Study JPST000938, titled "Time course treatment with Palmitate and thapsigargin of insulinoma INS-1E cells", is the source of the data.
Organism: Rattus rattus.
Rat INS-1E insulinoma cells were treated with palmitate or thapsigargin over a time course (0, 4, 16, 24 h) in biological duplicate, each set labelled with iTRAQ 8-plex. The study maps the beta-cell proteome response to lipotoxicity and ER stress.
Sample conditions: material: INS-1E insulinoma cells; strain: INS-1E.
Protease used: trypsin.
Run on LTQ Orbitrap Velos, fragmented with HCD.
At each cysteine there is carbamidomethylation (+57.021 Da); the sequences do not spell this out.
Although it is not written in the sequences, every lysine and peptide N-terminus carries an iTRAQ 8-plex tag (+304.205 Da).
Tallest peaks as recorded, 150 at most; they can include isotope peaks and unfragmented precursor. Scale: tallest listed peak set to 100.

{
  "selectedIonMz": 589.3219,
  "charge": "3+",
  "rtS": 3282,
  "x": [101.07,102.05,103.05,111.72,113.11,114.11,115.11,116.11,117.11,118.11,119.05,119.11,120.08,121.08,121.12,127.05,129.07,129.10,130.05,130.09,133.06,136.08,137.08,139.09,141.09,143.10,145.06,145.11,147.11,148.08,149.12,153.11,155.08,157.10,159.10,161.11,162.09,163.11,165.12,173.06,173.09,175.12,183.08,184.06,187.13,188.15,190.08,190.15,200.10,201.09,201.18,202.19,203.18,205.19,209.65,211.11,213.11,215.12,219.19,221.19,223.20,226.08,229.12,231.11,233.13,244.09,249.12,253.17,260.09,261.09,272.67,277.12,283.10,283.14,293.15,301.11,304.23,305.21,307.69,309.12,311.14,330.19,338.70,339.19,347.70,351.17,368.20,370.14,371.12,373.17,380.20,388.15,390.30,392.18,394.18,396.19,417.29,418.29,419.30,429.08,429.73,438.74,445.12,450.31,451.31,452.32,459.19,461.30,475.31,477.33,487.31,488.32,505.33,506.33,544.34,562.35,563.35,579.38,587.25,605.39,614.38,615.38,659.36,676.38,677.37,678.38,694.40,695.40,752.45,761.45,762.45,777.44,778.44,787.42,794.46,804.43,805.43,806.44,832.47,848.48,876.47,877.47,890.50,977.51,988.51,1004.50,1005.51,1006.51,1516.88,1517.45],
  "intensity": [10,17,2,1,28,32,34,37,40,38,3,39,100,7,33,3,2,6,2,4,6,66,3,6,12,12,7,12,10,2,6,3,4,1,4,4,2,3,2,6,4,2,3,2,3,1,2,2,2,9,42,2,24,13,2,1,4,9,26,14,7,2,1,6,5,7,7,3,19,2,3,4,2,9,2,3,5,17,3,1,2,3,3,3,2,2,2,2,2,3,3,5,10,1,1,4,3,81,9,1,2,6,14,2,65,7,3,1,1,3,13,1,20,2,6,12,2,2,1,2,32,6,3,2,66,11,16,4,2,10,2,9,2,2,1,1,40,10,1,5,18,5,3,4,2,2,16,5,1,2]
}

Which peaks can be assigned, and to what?
m/z 451.31: y1 +K
m/z 614.38: y2 +Y
m/z 307.69: y2(2+)
m/z 761.45: y3 +F
m/z 418.29: b1 +L
m/z 505.33: b2 +S
m/z 562.35: b3 +G
m/z 677.37: b4 +D
m/z 805.43: b5 +Q
m/z 876.47: b6 +A
m/z 1005.51: b7 +E
m/z 487.31: b2-H2O
m/z 544.34: b3-H2O
m/z 659.36: b4-H2O
m/z 787.42: b5-H2O
m/z 390.30: a1
m/z 477.33: a2
m/z 777.44: a5
m/z 848.48: a6
m/z 977.51: a7
m/z 127.05: int SG-H2O
m/z 145.06: int SG
m/z 173.06: int GD
m/z 173.09: int AE-CO
m/z 183.08: int AE-H2O
m/z 200.10: int QA
m/z 201.09: int AE
m/z 244.09: int DQ
m/z 249.12: int EF-CO
m/z 260.09: int SGD
m/z 277.12: int EF
m/z 283.14: int FY-CO
m/z 301.11: int GDQ
m/z 311.14: int FY
m/z 388.15: int SGDQ
m/z 101.07: imm(Q)
m/z 102.05: imm(E)
m/z 136.08: imm(Y)
m/z 305.21: intact tag
m/z 113.11: reporter ion
m/z 114.11: reporter ion
m/z 115.11: reporter ion
m/z 116.11: reporter ion
m/z 117.11: reporter ion
m/z 118.11: reporter ion
m/z 119.11: reporter ion
m/z 121.12: reporter ion
m/z 137.08: imm(Y) M+1
m/z 261.09: int SGD M+1
m/z 419.30: b1 M+1
m/z 452.32: y1 M+1
m/z 488.32: b2-H2O M+1
m/z 506.33: b2 M+1
m/z 563.35: b3 M+1
m/z 615.38: y2 M+1
m/z 678.38: b4 M+1
m/z 762.45: y3 M+1
m/z 778.44: a5 M+1
m/z 806.44: b5 M+1
m/z 877.47: b6 M+1
m/z 1006.51: b7 M+1

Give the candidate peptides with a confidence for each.
LSGDQAEFYK (near certain, 99%)

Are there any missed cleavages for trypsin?
There are none.